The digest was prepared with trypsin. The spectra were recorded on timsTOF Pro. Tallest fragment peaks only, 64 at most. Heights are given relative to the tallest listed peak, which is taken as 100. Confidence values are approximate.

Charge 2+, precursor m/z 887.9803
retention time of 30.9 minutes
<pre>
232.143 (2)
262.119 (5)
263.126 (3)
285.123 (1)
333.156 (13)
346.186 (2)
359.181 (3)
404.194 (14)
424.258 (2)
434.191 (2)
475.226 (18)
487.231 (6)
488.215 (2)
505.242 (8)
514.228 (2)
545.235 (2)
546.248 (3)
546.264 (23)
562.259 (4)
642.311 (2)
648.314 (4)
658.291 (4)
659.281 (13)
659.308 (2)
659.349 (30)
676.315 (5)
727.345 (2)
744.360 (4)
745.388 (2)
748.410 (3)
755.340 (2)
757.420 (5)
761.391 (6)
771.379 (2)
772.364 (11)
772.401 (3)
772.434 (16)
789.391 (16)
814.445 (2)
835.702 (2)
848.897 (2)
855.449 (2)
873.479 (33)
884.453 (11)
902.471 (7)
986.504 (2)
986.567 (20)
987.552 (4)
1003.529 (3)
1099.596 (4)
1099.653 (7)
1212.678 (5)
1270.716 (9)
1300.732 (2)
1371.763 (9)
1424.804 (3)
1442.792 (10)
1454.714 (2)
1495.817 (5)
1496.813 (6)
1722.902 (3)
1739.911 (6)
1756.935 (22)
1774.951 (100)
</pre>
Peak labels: 232.143 (y2 +GR), 346.186 (y3 +N), 475.226 (y4 +E), 546.264 (y5 +A), 659.349 (y6 +L), 772.434 (y7 +L), 873.479 (y8 +T), 986.567 (y9 +L), 1099.653 (y10 +L), 1270.716 (y12 +GN), 1371.763 (y13 +T), 1442.792 (y14 +A), 757.420 (y15 2+ +A), 814.445 (y16 2+ +N), 262.119 (b2 +FN), 333.156 (b3 +A), 404.194 (b4 +A), 505.242 (b5 +T), 562.259 (b6 +G), 676.315 (b7 +N), 789.391 (b8 +L), 902.471 (b9 +L), 1003.529 (b10 +T), 1300.732 (b13 +LLA), 1424.804 (y14-H2O), 1495.817 (y15-H2O), 1496.813 (y15-NH3), 748.410 (y15-H2O 2+), 487.231 (b5-H2O), 488.215 (b5-NH3), 545.235 (b6-NH3), 658.291 (b7-H2O), 659.281 (b7-NH3), 771.379 (b8-H2O), 772.364 (b8-NH3), 986.504 (b10-NH3), 1212.678 (b12-NH3), 648.314 (a7), 761.391 (a8), 1774.951 (precursor)
Putative peptide: FNAATGNLLTLLAENGR [99%]
Modified residues: none
Formula: C77H127N23O25
Error: +4.9 ppm
Share of listed intensity explained: 83%
Bond coverage: 15 of 16
Neutral mass: 1773.946 Da
Residues the ladder does not order: G16-R17